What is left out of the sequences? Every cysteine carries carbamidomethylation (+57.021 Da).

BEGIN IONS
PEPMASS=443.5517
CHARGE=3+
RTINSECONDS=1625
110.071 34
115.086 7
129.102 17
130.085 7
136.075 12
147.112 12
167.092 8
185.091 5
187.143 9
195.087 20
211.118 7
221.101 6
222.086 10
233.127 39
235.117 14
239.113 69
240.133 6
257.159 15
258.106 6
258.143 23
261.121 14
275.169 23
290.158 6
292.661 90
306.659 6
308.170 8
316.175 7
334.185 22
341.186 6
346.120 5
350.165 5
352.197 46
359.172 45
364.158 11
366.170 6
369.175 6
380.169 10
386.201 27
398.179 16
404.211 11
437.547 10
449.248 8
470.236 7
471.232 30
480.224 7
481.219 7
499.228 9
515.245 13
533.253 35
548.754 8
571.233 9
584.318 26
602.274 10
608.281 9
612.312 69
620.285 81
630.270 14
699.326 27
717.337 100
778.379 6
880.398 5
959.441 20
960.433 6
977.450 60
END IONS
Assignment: LTHPYPSEEQK
P(correct): 99%
Other possibilities: none
PTMs: none | Calculated mass: 1327.6408 Da | Precursor mass error: -5.7 ppm | Neutral mass: 1327.633 Da | Residues the ladder does not order: T2-H3
Fragment ions:
  147.112 y1
  275.169 y2
  404.211 y3
  533.253 y4
  620.285 y5
  717.337 y6
  359.172 y6(2+)
  880.398 y7
  977.450 y8
  608.281 y10(2+)
  352.197 b3
  449.248 b4
  612.312 b5
  306.659 b5(2+)
  129.102 y1-18
  130.085 y1-17
  257.159 y2-18
  258.143 y2-17
  386.201 y3-18
  515.245 y4-18
  602.274 y5-18
  699.326 y6-18
  350.165 y6-18(2+)
  959.441 y8-18
  960.433 y8-17
  480.224 y8-18(2+)
  548.754 y9-18(2+)
  334.185 b3-18
  778.379 b7-18
  187.143 a2
  584.318 a5
  437.547 prec-18(3+)
  185.091 int. PS
  211.118 int. TH-28
  221.101 int. TH-18
  233.127 int. PY-28
  235.117 int. HP
  239.113 int. TH
  258.106 int. EQ
  261.121 int. PY
  346.120 int. SEE
  398.179 int. HPY
  499.228 int. THPY
  571.233 int. PSEEQ
  110.071 immonium H
  136.075 immonium Y

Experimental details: The sample under study is from Homo sapiens. Note that fragmentation was by HCD.